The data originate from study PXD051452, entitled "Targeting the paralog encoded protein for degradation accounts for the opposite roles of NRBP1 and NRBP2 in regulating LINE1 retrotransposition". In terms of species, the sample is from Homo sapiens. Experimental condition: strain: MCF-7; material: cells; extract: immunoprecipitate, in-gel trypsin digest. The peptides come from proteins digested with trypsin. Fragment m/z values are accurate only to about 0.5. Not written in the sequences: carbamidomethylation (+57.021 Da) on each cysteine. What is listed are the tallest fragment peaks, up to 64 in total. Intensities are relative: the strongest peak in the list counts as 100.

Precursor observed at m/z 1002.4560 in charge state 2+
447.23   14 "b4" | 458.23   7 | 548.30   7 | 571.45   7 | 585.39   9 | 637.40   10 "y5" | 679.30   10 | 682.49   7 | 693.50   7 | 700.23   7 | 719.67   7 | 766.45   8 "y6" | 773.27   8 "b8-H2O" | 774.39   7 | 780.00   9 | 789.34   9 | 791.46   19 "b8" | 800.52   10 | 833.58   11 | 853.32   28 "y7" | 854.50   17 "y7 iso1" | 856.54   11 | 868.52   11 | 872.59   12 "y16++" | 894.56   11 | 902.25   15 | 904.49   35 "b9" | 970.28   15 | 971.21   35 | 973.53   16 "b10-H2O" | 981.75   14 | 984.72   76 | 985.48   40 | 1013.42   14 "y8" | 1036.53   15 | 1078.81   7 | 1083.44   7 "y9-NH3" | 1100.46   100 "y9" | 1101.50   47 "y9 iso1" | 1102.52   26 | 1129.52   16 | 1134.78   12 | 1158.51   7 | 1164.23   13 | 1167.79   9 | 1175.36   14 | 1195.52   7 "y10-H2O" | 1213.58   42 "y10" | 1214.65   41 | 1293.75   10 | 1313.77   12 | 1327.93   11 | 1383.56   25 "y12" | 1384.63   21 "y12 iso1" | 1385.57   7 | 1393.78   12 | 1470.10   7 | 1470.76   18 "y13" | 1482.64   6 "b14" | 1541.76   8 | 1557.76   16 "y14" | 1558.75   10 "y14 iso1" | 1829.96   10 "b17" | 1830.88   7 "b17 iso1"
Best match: FLADSSGLLSCSEDM[+15.9949]SIR [very high, 99%]
Modifications: oxidation on M15; Formula: C82H134N22O32S2; Theoretical neutral mass: 2002.8976 Da; Precursor error: -0.1 ppm; Explained intensity: 47%; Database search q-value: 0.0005; Precursor neutral mass: 2002.897 Da; Order not shown by the fragments: F1-L2, A3-D4, G7-L8, M15-I17